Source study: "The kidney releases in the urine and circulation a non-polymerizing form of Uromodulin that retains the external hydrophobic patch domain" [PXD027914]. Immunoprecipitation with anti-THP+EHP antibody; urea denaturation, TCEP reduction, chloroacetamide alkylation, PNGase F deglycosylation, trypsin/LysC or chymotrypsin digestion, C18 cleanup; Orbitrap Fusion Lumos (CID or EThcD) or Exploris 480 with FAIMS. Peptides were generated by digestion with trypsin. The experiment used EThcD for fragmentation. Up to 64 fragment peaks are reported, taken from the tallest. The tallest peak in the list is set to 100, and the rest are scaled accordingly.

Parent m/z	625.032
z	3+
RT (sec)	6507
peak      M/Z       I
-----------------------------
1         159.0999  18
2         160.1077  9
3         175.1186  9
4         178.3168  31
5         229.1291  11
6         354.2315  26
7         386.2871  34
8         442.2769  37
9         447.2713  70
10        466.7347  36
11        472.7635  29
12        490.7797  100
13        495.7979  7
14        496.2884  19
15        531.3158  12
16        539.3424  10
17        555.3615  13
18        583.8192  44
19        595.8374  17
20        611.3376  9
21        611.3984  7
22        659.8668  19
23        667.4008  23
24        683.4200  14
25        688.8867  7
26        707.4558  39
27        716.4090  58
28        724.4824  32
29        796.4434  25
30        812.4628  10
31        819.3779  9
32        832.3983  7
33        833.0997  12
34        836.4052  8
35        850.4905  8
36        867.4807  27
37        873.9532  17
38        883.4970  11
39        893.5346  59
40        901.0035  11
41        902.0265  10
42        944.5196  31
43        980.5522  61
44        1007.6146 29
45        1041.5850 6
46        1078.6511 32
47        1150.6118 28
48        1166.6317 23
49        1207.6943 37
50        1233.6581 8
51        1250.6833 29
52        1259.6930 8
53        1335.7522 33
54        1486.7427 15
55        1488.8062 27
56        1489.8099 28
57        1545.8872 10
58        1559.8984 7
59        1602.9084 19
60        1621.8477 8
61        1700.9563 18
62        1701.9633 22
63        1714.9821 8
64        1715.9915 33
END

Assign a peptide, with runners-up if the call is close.
RLVQPIWPAEQLPGLR
Confidence: 99%

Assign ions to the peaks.
159.0999	z1
175.1186	y1
354.2315	b6²⁺
386.2871	c3
442.2769	y4
447.2713	b7²⁺
490.7797	y9²⁺
495.7979	b8²⁺
531.3158	b9²⁺
539.3424	z5
555.3615	y5
583.8192	y10²⁺
595.8374	b10²⁺
611.3984	c5
659.8668	b11²⁺
667.4008	z6
683.4200	y6
688.8867	y12²⁺
707.4558	b6
716.4090	b12²⁺
724.4824	c6
796.4434	z7
812.4628	y7
867.4807	z8
883.4970	y8
893.5346	b7
980.5522	y9
1007.6146	c8
1078.6511	c9
1150.6118	z10
1166.6317	y10
1207.6943	c10
1335.7522	c11
1488.8062	z13
1489.8099	z13+H
1545.8872	c13
1602.9084	c14
1700.9563	z15
1701.9633	z15+H
1714.9821	c15-H
1715.9915	c15

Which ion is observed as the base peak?
The identity of the m/z 490.7797 peak is y9²⁺: the last 9 residues (PAEQLPGLR), charge 2+.

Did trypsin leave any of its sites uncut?
1, C-terminal to R1.

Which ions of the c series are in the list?
c3, c5, c6, c8, c9, c10, c11, c13, c14 and c15.

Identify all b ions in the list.
b6, b7, b8, b9, b10, b11 and b12.